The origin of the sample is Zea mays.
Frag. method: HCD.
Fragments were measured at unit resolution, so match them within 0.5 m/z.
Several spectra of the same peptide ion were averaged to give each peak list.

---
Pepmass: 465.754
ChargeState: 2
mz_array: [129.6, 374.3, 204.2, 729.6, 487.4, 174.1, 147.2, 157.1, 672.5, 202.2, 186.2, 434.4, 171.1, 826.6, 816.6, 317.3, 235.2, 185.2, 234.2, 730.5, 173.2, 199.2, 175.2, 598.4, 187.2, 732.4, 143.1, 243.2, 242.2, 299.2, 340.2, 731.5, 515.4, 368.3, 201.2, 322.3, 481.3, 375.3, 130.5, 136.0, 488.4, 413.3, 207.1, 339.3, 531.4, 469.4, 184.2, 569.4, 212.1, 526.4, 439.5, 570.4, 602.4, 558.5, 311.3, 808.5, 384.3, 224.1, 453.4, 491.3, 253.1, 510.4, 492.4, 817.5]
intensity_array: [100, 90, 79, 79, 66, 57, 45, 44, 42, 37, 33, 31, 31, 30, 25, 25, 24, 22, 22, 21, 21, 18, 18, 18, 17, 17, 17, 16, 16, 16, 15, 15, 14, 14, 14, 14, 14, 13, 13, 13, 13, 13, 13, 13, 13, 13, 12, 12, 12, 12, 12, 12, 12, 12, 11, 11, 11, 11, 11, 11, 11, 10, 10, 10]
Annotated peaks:
- 147.2: y1
- 204.2: y2
- 317.3: y3
- 374.3: y4
- 487.4: y5
- 672.5: y7
- 729.6: y8
- 816.6: y9
- 202.2: b2
- 186.2: y2-H2O
- 598.4: y6-NH3
- 184.2: b2-H2O
- 185.2: b2-NH3
- 242.2: b3-NH3
- 174.1: a2
- 299.2: y3-H2O or b4-NH3
- 375.3: y4 13C
- 488.4: y5 13C
- 730.5: y8 13C
- 817.5: y9 13C
Possible identities: {"NSGGQLGLGK": "99%"}
Modifications: none
Theoretical neutral mass: 929.4930 Da
Matched intensity: 48%
Bond coverage: 8 of 9